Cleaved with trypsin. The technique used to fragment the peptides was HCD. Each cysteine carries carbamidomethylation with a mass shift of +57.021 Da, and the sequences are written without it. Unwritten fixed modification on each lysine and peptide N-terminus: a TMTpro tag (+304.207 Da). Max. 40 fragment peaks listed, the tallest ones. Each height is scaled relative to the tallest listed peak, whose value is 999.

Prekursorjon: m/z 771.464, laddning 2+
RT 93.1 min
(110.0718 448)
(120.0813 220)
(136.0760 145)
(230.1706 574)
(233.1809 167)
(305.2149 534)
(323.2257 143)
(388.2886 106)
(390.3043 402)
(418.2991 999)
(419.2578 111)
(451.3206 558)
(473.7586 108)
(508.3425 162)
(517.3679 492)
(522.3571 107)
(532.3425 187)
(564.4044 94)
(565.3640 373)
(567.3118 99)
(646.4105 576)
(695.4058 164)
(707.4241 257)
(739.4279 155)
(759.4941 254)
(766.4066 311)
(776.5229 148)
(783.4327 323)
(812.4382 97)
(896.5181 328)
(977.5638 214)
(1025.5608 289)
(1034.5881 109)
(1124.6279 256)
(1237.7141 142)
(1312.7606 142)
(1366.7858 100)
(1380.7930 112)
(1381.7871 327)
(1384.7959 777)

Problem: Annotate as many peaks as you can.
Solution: 451.3206 y1, 508.3425 y2, 565.3640 y3, 783.4327 y4, 896.5181 y5, 1025.5608 y6, 1124.6279 y7, 418.2991 b1, 517.3679 b2, 646.4105 b3, 759.4941 b4, 977.5638 b5, 1034.5881 b6, 766.4066 y4-NH3, 390.3043 a1, 305.2149 tag ion

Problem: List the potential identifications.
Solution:
  LVELW(+31.99)GGK [90%]

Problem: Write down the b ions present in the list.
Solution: b1, b2, b3, b4, b5 and b6.

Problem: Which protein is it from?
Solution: Exportin-T (XPOT, O43592, Homo sapiens), residues 852 to 859.

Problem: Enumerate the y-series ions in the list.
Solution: y1, y2, y3, y4, y5, y6 and y7.